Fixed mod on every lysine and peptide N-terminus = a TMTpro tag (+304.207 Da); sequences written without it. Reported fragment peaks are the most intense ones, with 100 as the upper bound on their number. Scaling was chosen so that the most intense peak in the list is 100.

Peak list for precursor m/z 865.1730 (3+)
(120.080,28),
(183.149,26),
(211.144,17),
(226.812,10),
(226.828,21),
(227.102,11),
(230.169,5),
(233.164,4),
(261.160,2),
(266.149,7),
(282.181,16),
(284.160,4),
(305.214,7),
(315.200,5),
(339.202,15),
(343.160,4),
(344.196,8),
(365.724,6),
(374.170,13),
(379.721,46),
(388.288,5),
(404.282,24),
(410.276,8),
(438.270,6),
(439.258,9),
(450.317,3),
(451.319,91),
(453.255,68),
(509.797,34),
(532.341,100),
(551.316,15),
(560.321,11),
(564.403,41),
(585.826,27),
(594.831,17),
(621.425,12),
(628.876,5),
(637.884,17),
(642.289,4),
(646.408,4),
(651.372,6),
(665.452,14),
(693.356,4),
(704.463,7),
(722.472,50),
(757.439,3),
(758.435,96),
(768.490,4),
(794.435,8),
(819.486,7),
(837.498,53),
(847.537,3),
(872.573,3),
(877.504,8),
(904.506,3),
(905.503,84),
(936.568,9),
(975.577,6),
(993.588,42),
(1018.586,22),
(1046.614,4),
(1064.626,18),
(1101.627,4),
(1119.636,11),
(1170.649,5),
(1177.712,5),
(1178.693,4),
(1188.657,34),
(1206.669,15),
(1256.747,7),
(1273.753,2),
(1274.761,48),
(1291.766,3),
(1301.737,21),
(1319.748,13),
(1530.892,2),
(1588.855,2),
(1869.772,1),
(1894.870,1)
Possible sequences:
1) VQPEFLTSLPIAGVDGTLK, high, 99%
Modifications: only the fixed ones; Molecular formula: C107[13C]14H199N23[15N]4O34; Matched intensity: 72%; Bond coverage: 17 of 18; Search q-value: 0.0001; Source protein: D-Ala-D-Ala carboxypeptidase 3 (S13) family (dacB, Q6MIC0); Species: Bdellovibrio bacteriovorus; Order taken from the database: P3-E4
Assigned peaks:
ion	m/z
imm. F	120.080
internal LP-CO	183.149
internal LP	211.144
internal PE	227.102
internal FL-CO	233.164
internal FL	261.160
internal PIA	282.181
tag ion	305.214
internal PIAG	339.202
internal AGVD	343.160
internal PEF	374.170
b1	404.282
internal PIAGV	438.270
y1	451.319
b2	532.341
y2	564.403
y10-H2O++	628.876
y10++	637.884
y3	665.452
y4-H2O	704.463
y4	722.472
b4	758.435
y5-H2O	819.486
y5	837.498
a5	877.504
b5	905.503
y6	936.568
y7-H2O	975.577
y7	993.588
b6	1018.586
y8-H2O	1046.614
y8	1064.626
b7-H2O	1101.627
b7	1119.636
y9	1177.712
b8-H2O	1188.657
b8	1206.669
y10-H2O	1256.747
y10	1274.761
b9-H2O	1301.737
b9	1319.748

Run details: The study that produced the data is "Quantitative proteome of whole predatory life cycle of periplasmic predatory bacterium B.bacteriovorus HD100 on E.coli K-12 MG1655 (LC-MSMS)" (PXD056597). This one is from Bdellovibrio bacteriovorus HD100. Digestion protease: trypsin. Acquisition instrument: Orbitrap Fusion Lumos.